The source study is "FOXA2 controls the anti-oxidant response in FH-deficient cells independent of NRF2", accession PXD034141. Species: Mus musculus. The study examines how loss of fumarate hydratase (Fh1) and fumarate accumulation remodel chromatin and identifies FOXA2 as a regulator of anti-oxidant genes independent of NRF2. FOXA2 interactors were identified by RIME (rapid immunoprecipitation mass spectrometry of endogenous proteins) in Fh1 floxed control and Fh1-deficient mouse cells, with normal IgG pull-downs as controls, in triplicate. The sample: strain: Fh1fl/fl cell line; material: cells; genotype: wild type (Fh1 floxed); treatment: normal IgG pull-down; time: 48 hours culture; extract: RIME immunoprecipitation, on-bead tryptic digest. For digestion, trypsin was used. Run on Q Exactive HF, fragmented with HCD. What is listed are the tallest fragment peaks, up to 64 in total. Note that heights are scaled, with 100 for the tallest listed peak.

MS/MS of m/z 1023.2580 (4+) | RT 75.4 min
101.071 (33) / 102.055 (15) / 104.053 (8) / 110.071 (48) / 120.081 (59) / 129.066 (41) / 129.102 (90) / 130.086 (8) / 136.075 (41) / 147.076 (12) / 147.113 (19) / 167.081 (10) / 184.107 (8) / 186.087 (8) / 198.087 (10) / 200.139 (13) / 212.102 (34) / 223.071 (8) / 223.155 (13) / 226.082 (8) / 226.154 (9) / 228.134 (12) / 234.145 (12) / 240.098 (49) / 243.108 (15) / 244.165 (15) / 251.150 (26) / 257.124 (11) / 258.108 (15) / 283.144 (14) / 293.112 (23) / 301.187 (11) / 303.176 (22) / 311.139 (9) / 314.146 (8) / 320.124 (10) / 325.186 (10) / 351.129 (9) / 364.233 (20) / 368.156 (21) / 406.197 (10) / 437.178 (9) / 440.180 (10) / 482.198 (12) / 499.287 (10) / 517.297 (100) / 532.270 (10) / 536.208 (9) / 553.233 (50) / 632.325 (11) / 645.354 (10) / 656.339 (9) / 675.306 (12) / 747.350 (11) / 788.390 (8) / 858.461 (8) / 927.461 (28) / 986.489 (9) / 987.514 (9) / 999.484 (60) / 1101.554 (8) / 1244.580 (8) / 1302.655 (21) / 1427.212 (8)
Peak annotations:
ion	m/z
y(1) +K	147.113
y(2) +S	234.145
y(5) +PSV	517.297
y(6) +D	632.325
y(7) +D	747.350
b(2) +EQ	258.108
y(1)-H2O	129.102
y(1)-NH3	130.086
y(5)-H2O	499.287
b(2)-H2O	240.098
b(3)-H2O	368.156
b(4)-H2O	482.198
b(5)-H2O	553.233
a(1)	102.055
int(NA)	186.087
int(LH-CO)	223.155
int(QN)	243.108
int(LH)	251.150
int(QQ)	257.124
int(FY-CO)	283.144
int(YE)	293.112
int(FY)	311.139
int(QNA)	314.146
int(N(deam)GF)	320.124
int(ILH)	364.233
int(YEI)	406.197
int(FYE)	440.180
Imm-Q	101.071
Imm-H	110.071
Imm-F	120.081
Imm-Y	136.075
Peptide candidates:
  EQQNAFYEILHLPN(deam)LTEEQRN(deam)GFIQSLKDDPSVSK (prob. 30%)
  EQQNAFYEILHLPNLTEEQRN(deam)GFIQ(deam)SLKDDPSVSK (prob. 10%)
  EQQNAFYEILHLPNLTEEQ(deam)RN(deam)GFIQSLKDDPSVSK (prob. 10%)
  EQQNAFYEILHLPN(deam)LTEEQRNGFIQSLKDDPSVSK via the M+1 peak (prob. 5%)
Neutral mass: 4089.003 Da